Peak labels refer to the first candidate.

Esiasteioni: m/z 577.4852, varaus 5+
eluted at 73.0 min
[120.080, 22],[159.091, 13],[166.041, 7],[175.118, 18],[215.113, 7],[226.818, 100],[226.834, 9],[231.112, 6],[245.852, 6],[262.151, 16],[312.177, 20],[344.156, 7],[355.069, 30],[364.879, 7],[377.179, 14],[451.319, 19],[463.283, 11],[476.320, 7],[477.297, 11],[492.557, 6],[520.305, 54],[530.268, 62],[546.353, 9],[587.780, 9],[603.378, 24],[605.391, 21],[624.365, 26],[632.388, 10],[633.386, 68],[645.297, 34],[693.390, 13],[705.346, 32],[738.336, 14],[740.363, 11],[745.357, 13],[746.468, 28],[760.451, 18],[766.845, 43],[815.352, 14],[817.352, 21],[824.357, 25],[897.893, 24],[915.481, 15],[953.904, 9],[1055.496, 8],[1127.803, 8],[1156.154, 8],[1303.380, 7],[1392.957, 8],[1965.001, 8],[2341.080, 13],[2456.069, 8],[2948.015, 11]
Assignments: 175.118 -> y1, 312.177 -> y2, 740.363 -> y6, 530.268 -> y8^2, 587.780 -> y9^2, 645.297 -> y10^2, 738.336 -> y11^2, 492.557 -> y11^3, 766.845 -> y12^2, 824.357 -> y13^2, 897.893 -> y14^2, 463.283 -> b2, 520.305 -> b3, 633.386 -> b4, 746.468 -> b5, 815.352 -> y13-H2O^2, 605.391 -> a4, 344.156 -> int NTQ, 377.179 -> int TQF, 120.080 -> F immonium, 159.091 -> W immonium
Match: (tmtpro)-GTGLLNTQFDGWDDYRGEIEHR
ID confidence: very strong
Lower-ranked matches: none close
Formula: C120[13C]7H188N34[15N]2O41
Theoretical neutral mass: 2882.3908 Da
Precursor error: -0.4 ppm
Matched intensity: 51%
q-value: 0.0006
Protein match: Large ribosomal subunit assembly factor BipA (typA, Q6MRF0)
Protein positions: 463-484
Species: Bdellovibrio bacteriovorus

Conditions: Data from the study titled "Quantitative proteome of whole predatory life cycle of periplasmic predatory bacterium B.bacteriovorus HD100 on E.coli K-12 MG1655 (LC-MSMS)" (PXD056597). Sample origin: Bdellovibrio bacteriovorus HD100. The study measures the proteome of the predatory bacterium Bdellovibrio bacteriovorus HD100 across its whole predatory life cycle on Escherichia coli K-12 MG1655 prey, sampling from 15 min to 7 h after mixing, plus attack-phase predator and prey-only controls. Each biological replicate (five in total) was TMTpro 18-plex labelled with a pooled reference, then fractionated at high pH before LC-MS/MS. The sample: strain: HD100 and K-12 MG1655; material: cell pellet; genotype: wild type; medium: Ca/HEPES buffer. The proteins had been digested by trypsin. Tandem mass spectra were obtained on Orbitrap Fusion Lumos.